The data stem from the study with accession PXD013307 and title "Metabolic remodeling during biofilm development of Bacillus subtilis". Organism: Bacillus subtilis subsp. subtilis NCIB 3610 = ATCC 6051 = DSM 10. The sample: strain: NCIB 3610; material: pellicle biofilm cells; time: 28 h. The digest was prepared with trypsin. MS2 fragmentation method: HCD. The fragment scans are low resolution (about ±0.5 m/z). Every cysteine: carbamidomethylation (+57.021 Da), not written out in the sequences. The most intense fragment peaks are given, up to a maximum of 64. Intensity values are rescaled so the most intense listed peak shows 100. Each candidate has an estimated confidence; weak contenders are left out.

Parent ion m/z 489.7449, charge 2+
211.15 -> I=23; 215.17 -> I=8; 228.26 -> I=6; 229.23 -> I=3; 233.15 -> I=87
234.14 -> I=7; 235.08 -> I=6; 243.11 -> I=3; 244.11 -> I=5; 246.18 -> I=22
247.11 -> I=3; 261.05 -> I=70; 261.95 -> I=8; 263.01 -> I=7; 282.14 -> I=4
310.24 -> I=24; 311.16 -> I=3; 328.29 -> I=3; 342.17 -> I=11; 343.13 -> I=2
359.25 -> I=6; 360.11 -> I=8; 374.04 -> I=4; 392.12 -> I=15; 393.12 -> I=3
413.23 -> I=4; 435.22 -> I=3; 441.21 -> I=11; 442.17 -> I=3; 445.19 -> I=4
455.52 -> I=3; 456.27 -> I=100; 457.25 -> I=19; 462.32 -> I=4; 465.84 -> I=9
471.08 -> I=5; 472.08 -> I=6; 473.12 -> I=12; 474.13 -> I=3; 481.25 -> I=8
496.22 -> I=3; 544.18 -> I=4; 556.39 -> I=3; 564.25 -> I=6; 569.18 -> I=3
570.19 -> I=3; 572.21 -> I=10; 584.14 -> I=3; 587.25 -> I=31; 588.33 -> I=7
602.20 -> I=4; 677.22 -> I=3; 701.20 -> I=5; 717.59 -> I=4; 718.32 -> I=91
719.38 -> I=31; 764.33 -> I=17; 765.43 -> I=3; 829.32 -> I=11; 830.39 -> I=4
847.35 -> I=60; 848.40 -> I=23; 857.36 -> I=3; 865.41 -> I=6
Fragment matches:
* 246.18 = y_2
* 359.25 = y_3
* 456.27 = y_4
* 587.25 = y_5
* 718.32 = y_6
* 847.35 = y_7
* 261.05 = b_2
* 392.12 = b_3
* 342.17 = y_3-17
* 829.32 = y_7-18
* 243.11 = b_2-18
* 374.04 = b_3-18
* 602.20 = b_5-18
* 233.15 = a_2
* 393.12 = b_3 13C
* 457.25 = y_4 13C
* 588.33 = y_5 13C
* 719.38 = y_6 13C
* 848.40 = y_7 13C
Candidate sequences: {"MEMMPLVK": 0.99}
Chemical formula: C42H75N9O11S3; Calculated monoisotopic mass: 977.4748 Da; Precursor error: +0.4 ppm; Matched intensity: 69%; Bond coverage: 6 of 7; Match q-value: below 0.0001; From protein: L-glutamine--4-(methylsulfanyl)-2-oxobutanoate aminotransferase (mtnE, O31665); Residues the ladder does not order: V7-K8